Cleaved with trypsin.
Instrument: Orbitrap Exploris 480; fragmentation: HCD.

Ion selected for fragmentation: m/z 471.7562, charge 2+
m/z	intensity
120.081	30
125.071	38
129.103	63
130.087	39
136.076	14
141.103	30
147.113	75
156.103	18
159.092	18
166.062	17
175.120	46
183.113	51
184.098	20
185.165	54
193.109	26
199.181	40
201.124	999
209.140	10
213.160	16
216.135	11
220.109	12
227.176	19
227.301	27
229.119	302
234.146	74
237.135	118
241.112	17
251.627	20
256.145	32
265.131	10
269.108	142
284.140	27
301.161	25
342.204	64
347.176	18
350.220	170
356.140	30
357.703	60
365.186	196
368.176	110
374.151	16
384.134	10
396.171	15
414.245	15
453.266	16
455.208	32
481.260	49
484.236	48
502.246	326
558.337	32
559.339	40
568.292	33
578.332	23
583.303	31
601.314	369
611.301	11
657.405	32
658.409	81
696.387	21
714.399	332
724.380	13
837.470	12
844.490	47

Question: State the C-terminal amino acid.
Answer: That is lysine (K).

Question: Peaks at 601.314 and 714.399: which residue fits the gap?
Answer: Difference 113.085, in line with leucine or isoleucine (L/I) (residue mass 113.084).

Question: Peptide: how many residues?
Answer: It contains 8 residues.

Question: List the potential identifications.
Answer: DLIVHMSK
Match probability: 0.99
Competing matches: none

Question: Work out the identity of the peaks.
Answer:
ion	m/z
y1	147.113
y2	234.146
y3	365.186
y4	502.246
y4++	251.627
y5	601.314
y5++	301.161
y6	714.399
y6++	357.703
y7++	414.245
b2	229.119
b3	342.204
b5	578.332
y1-H2O	129.103
y1-NH3	130.087
y2-H2O	216.135
y3-H2O	347.176
y4-H2O	484.236
y5-H2O	583.303
y6-H2O	696.387
a2	201.124
int(IV-CO)	185.165
int(LI-CO)	199.181
int(VH-CO)	209.140
int(IV)	213.160
int(LI)	227.176
int(VH)	237.135
int(HM-CO)	241.112
int(HM)	269.108
int(IVH)	350.220
int(HMS)	356.140
int(VHM)	368.176
int(VHMS)	455.208
int(IVHM)	481.260

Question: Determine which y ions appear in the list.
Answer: y1, y2, y3, y4, y5, y6 and y7.